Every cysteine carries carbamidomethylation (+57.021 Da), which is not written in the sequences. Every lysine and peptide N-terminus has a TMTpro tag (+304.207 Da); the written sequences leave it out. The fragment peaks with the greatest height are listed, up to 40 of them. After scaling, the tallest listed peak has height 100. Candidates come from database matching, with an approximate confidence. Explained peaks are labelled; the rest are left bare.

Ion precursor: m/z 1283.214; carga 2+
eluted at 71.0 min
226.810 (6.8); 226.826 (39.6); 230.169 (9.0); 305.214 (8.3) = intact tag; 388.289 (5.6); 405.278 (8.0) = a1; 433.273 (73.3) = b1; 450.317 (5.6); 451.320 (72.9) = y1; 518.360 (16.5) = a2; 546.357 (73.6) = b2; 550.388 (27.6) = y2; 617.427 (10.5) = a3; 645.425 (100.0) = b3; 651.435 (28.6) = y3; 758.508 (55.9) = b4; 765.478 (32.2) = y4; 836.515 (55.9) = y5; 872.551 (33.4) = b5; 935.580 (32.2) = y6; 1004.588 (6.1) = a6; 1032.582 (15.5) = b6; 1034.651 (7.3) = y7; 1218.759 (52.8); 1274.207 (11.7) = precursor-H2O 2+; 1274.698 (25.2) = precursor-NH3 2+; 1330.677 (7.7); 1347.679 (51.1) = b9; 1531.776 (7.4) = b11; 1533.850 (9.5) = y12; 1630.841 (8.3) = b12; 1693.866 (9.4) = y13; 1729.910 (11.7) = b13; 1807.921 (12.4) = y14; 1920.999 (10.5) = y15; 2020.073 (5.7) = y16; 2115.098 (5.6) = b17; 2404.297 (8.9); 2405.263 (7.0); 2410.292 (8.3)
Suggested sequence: QIVLNCGEEPSVVANTVK
Confidence: 99%
Mods: only the fixed ones
Calculated mass: 2564.4129 Da
Share of listed intensity explained: 85%
Bond coverage: 14 of 17
Neutral mass: 2564.413 Da
Residues whose order the peaks leave open: G7-E9, P10-S11

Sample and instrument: Digestion: trypsin. Acquisition instrument: Orbitrap Fusion Lumos.